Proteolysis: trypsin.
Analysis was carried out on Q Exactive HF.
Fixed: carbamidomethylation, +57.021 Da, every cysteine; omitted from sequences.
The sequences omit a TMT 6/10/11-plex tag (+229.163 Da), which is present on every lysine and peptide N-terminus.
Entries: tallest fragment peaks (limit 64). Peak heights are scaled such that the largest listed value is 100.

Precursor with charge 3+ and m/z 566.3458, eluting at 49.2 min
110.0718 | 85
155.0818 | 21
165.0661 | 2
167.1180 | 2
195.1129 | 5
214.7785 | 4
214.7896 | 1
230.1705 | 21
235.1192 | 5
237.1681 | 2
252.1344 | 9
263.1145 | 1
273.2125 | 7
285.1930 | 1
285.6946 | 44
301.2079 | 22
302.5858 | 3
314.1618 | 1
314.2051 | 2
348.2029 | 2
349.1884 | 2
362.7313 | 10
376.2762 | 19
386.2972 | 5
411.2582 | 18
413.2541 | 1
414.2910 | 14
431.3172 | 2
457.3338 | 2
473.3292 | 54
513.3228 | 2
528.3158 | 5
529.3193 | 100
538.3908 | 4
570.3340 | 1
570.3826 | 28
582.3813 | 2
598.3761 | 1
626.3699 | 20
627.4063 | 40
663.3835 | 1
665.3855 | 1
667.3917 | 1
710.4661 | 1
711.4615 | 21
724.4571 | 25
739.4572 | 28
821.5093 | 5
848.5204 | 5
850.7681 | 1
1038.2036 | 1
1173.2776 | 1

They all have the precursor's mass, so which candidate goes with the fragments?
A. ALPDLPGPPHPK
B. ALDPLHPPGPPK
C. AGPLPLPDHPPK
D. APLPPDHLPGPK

ALDPLHPPGPPK, candidate B.

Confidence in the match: very strong, 99%
Marked peaks: imm(H) = 110.0718 | int. PG = 155.0818 | int. PP-CO = 167.1180 | int. PP = 195.1129 | cleaved tag = 230.1705 | int. HP = 235.1192 | y2 2+ = 237.1681 | int. PPG = 252.1344 | a1 = 273.2125 | y3 2+ = 285.6946 | b1 = 301.2079 | y4 2+ = 314.2051 | int. PLH = 348.2029 | int. PPGP = 349.1884 | y5 2+ = 362.7313 | y1 = 376.2762 | a2 = 386.2972 | y6 2+ = 411.2582 | b2 = 414.2910 | y2 = 473.3292 | b3 = 529.3193 | y3 = 570.3826 | a4 = 598.3761 | b4 = 626.3699 | y4 = 627.4063 | a5 = 711.4615 | y5 = 724.4571 | b5 = 739.4572 | y6 = 821.5093